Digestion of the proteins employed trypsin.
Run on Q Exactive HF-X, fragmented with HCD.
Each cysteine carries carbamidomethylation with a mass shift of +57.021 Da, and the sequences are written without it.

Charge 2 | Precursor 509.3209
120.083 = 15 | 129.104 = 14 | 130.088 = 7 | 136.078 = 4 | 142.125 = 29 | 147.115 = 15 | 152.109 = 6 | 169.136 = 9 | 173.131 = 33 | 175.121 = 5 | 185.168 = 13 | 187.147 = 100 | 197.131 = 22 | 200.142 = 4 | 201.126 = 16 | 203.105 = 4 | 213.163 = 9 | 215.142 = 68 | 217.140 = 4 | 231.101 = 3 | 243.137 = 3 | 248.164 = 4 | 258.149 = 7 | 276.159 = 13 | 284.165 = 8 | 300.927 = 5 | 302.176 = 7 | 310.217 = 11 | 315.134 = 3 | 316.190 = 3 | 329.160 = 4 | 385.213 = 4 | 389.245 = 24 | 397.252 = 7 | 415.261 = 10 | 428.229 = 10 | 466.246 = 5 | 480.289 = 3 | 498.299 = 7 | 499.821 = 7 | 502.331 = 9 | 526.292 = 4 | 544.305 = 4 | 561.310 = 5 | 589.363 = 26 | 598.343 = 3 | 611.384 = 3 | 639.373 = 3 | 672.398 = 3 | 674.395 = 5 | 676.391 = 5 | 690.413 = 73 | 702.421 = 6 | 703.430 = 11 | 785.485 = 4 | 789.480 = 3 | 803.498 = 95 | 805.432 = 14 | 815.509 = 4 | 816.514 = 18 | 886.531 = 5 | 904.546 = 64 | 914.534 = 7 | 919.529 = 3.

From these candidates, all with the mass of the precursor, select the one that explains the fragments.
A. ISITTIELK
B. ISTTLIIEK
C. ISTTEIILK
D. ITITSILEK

D. Matched fragment ions of the b and y series: 6 for A, 7 for B, 4 for C and 9 for D.

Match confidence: high, 99%
Fragment matches: y1-H2O (129.10), y1-NH3 (130.09), y1 (147.12), SI-CO internal (173.13), a2 (187.15), b2-H2O (197.13), SI internal (201.13), b2 (215.14), LE internal (243.14), y2-H2O (258.15), y2 (276.16), ITS-H2O internal (284.17), ITS internal (302.18), b3-H2O (310.22), TIT internal (316.19), y3 (389.25), ITSI internal (415.26), b5-H2O (498.30), y4 (502.33), y5 (589.36), b6-H2O (611.38), y6-H2O (672.40), y6 (690.41), y7-H2O (785.49), y7 (803.50), y8-H2O (886.53), y8 (904.55)